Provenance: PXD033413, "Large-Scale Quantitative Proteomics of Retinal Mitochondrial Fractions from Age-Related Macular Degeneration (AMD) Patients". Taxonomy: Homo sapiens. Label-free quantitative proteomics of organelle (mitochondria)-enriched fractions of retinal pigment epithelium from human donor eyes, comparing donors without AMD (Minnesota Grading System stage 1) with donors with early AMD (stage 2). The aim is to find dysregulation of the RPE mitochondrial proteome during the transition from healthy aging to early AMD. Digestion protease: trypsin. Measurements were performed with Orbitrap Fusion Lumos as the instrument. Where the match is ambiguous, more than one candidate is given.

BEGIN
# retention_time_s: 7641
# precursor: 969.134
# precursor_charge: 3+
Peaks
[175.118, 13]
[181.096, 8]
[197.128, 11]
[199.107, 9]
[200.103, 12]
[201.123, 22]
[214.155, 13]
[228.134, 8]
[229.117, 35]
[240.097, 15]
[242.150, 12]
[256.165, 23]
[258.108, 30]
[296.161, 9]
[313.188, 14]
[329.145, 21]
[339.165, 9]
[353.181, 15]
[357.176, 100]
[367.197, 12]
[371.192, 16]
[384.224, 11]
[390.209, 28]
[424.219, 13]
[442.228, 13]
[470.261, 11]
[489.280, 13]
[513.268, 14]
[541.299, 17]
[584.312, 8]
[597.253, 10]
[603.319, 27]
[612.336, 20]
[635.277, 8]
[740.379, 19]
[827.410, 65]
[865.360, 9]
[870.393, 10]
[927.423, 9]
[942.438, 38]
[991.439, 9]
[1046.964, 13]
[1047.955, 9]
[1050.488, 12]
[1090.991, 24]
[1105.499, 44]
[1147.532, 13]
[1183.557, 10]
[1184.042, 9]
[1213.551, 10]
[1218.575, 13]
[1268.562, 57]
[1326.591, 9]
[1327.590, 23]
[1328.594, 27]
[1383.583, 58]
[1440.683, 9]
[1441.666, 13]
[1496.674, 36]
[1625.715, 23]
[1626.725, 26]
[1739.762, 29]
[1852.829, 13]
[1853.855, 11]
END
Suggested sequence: VEQIAAIAQELNELDYYDSHNVNTR, confident, 99%
Explained intensity: 79%; Cleavages seen: 21 of 24; Protein's organism: Homo sapiens
What each peak is: 175.118 [y1], 200.103 [int. AQ], 201.123 [a2], 214.155 [int. QI-CO], 228.134 [int. LN], 229.117 [b2], 240.097 [int. EQ-H2O], 242.150 [int. QI], 256.165 [int. IAA], 258.108 [int. EQ], 313.188 [int. QIA], 329.145 [int. AQE], 339.165 [b3-H2O], 353.181 [int. EQI-H2O], 357.176 [b3], 371.192 [int. EQI], 384.224 [int. QIAA], 390.209 [y3], 442.228 [int. EQIA], 470.261 [b4], 489.280 [y4], 541.299 [b5], 603.319 [y5], 612.336 [b6], 740.379 [y6], 827.410 [y7], 870.393 [y14++], 942.438 [y8], 991.439 [y16++], 1046.964 [y17-NH3++], 1090.991 [y18++], 1105.499 [y9], 1147.532 [y19++], 1218.575 [y21++], 1268.562 [y10], 1383.583 [y11], 1496.674 [y12], 1625.715 [y13], 1626.725 [y13 M+1], 1739.762 [y14], 1852.829 [y15]